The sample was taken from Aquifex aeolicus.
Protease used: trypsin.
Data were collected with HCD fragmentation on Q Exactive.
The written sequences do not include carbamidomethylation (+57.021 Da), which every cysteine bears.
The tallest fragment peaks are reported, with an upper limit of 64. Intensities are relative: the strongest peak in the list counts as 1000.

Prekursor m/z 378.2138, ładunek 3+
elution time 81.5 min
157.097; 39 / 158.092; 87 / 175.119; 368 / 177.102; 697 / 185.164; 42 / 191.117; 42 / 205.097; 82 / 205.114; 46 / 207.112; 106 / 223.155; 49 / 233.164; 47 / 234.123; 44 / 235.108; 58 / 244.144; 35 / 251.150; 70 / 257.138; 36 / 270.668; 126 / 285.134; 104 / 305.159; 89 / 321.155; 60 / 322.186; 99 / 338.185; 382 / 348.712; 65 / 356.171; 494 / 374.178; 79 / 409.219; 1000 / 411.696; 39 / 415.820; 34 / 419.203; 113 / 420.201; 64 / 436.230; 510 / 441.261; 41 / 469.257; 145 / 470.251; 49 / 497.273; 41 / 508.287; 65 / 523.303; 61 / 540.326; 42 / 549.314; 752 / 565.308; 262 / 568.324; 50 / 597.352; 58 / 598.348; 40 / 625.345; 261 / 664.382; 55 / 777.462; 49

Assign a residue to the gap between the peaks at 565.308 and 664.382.
Peak-to-peak difference 99.074; matches valine (V), residue mass 99.068.

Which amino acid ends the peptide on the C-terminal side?
That is arginine (R).

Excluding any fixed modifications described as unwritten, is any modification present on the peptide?
The answer is no.

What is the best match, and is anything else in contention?
AFHLVGVAYR
Estimated confidence: 99%

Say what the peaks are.
m/z 175.12: y1
m/z 338.19: y2
m/z 409.22: y3
m/z 205.11: y3^2
m/z 508.29: y4
m/z 565.31: y5
m/z 664.38: y6
m/z 777.46: y7
m/z 356.17: b3
m/z 469.26: b4
m/z 568.32: b5
m/z 625.35: b6
m/z 158.09: y1-NH3
m/z 321.16: y2-NH3
m/z 191.12: a2
m/z 441.26: a4
m/z 540.33: a5
m/z 597.35: a6
m/z 157.10: int VG
m/z 207.11: int AY-CO
m/z 223.16: int HL-CO
m/z 235.11: int AY
m/z 251.15: int HL
m/z 257.14: int FH-CO
m/z 285.13: int FH

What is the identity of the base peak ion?
The peak at m/z 409.219 is the ion y3, which here means the last 3 residues (AYR), charge 1+.

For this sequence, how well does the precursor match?
Since the calculated m/z is 378.2136, the error works out to +0.6 ppm.

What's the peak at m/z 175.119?
Assignment for m/z 175.119: y1, i.e. the last residue (R), charge 1+.